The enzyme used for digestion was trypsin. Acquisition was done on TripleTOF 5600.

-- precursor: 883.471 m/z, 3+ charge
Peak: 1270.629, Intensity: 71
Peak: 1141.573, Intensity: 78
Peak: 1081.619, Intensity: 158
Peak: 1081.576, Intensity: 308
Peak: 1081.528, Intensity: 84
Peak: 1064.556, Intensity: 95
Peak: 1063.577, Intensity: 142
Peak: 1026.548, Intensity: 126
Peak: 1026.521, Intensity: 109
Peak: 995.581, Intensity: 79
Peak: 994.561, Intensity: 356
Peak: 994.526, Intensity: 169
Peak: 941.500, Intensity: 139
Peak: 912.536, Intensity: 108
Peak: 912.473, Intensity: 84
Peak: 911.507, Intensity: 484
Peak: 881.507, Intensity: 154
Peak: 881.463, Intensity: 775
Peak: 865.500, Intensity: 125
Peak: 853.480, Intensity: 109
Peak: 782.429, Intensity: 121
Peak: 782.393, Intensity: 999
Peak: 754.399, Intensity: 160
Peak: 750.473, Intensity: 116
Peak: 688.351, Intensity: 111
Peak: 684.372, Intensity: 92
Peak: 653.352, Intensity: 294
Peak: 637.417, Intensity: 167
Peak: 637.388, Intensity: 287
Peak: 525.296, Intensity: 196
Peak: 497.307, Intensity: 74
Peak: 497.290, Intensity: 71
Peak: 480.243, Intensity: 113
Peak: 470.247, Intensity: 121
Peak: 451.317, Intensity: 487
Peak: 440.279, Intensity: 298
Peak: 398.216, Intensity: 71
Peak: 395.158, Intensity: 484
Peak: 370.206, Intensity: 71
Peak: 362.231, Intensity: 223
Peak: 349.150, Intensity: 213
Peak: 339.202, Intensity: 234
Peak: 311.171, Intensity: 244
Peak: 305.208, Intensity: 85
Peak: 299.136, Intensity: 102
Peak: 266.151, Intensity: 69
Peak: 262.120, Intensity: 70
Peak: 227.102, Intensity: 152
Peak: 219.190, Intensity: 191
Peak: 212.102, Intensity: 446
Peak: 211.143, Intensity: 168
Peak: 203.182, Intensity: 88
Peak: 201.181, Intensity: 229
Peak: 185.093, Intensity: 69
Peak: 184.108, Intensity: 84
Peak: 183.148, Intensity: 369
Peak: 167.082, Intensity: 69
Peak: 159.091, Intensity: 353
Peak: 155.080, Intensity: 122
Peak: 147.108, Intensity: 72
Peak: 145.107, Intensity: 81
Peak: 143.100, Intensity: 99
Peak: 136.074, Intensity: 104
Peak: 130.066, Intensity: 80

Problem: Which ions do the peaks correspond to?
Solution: 451.317 -> y(1); 637.388 -> y(2); 750.473 -> y(3); 865.500 -> y(4); 362.231 -> b(1); 525.296 -> b(2); 653.352 -> b(3); 782.393 -> b(4); 881.463 -> b(5); 1081.576 -> b(7); 1063.577 -> b(7)-H2O; 1064.556 -> b(7)-NH3; 497.307 -> a(2); 754.399 -> a(4); 167.082 -> internal SP-H2O; 184.108 -> internal PN-CO; 185.093 -> internal SP; 212.102 -> internal PN; 311.171 -> internal PNV; 136.074 -> Imm-Y; 159.091 -> Imm-W; 305.208 -> cleaved tag

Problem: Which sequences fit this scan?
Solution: [+304.2054]-GYQEVISPNVFNMDLWK[+304.2054] [0.99]

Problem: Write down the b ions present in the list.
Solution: b1, b2, b3, b4, b5 and b7.

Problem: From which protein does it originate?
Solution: threonine--tRNA ligase (Ahy_A05g025339, A0A445D857), residues 367 to 383.

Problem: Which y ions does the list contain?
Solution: y1, y2, y3 and y4.